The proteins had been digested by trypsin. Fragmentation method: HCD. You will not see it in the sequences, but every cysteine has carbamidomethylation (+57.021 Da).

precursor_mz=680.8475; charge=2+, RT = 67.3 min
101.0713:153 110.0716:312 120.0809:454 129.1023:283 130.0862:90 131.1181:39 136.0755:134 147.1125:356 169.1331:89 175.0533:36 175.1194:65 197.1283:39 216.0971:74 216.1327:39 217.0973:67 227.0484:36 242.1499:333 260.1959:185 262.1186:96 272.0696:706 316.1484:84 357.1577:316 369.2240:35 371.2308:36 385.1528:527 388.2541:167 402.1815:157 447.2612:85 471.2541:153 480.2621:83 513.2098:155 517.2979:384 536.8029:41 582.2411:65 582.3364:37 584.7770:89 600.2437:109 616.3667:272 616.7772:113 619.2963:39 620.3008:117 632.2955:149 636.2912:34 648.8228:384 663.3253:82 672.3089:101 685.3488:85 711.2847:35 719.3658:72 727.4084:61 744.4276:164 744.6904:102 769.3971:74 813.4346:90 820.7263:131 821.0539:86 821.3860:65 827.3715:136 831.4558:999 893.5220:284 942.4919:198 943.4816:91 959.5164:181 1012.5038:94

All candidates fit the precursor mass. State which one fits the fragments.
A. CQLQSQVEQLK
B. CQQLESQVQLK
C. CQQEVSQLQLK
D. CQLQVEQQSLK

The answer is A. b and y ions matched in the spectrum: 11 for A, 5 for B, 4 for C and 7 for D.

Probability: 99%
Labelled peaks:
101.0713: immonium Q
129.1023: y1-H2O
130.0862: y1-NH3
147.1125: y1
216.0971: QS internal
242.1499: QL internal
260.1959: y2
272.0696: b2-NH3
371.2308: y3-NH3
385.1528: b3-NH3
388.2541: y3
402.1815: b3
471.2541: y8-H2O^2+
480.2621: y8^2+
513.2098: b4-NH3
517.2979: y4
536.8029: y9^2+
600.2437: b5-NH3
616.3667: y5
744.4276: y6
827.3715: b7-NH3
831.4558: y7
942.4919: y8-NH3
959.5164: y8